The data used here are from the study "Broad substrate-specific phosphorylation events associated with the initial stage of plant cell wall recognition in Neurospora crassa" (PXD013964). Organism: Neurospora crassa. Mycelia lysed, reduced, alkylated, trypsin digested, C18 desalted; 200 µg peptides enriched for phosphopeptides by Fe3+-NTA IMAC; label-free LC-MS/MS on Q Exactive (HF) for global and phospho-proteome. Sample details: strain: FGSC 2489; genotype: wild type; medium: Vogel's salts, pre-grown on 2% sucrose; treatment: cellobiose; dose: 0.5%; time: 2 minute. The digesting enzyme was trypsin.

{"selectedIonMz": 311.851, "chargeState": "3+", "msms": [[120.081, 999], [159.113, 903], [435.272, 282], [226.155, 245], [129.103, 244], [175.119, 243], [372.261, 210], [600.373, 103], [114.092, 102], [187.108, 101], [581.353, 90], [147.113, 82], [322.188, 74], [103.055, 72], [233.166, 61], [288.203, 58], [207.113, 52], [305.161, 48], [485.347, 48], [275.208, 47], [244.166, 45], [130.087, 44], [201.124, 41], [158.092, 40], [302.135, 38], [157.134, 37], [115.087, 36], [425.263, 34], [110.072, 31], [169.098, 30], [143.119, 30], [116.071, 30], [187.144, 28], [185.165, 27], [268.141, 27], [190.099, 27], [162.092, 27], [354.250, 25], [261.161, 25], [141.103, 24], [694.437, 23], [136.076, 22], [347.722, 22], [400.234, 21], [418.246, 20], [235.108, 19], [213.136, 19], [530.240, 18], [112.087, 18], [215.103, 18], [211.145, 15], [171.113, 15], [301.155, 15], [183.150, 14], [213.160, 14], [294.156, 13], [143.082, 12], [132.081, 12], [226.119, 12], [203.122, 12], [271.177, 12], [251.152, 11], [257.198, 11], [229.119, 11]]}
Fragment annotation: 147.11 is y(1) +K, 275.21 is y(2) +K, 372.26 is y(3) +P, 485.35 is y(4) +L, 600.37 is y(5) +D, 235.11 is b(2) +FS, 129.10 is y(1)-18, 130.09 is y(1)-17, 257.20 is y(2)-18, 354.25 is y(3)-18, 207.11 is a(2), 302.14 is internal SVD, 120.08 is F immonium
Call: FSVDLPKK
Assignment confidence: 99%
Chemical formula: C44H72N10O12; Monoisotopic mass: 932.5331 Da; Intensity explained: 38%; Bonds covered: 6 of 7; Observed mass: 932.531 Da; Order taken from the database: F1-S2